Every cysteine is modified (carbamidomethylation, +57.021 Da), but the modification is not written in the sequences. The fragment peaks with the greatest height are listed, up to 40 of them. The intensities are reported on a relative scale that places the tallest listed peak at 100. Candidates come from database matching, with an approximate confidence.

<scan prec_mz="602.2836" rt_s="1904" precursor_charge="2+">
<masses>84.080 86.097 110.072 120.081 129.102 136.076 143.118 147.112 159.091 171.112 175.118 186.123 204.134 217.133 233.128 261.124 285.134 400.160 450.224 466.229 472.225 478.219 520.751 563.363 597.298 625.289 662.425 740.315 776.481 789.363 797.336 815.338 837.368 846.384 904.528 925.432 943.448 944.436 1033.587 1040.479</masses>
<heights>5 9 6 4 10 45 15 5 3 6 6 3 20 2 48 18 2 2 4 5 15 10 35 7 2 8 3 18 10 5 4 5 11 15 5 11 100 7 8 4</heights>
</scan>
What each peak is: 84.08 = imm. K-NH3 | 110.07 = imm. H | 120.08 = imm. F | 129.10 = y1-H2O | 136.08 = imm. Y | 147.11 = y1 | 159.09 = imm. W | 186.12 = y2-H2O | 204.13 = y2 | 233.13 = a2 | 261.12 = b2 | 285.13 = int. HF | 400.16 = int. HFD | 466.23 = y4 | 472.23 = y8²⁺ | 478.22 = int. PGWH | 520.75 = y9²⁺ | 625.29 = int. PGWHF | 740.32 = int. PGWHFD | 789.36 = y6 | 846.38 = y7 | 925.43 = y8-H2O | 943.45 = y8 | 1040.48 = y9
Peptide call: YPPGWHFDGK
How sure: 99%
PTMs: none
Molecular formula: C59H74N14O14
Precursor mass error: +1.5 ppm
Cleavages seen: 7 of 9
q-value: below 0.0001
Protein: NADP-dependent oxidoreductase domain-containing protein (SMACR_04649, A0A8S8ZGR5)

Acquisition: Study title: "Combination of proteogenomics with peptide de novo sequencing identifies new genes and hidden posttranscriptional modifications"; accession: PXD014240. Sampled organism(s): Sordaria macrospora. Experimental condition: strain: R19027 (wild type); genotype: wild type; genome: PRJNA391581; material: mycelium; time: 7 days; medium: BMM liquid medium; method: trypsin digestion, pH 8. Protease: trypsin.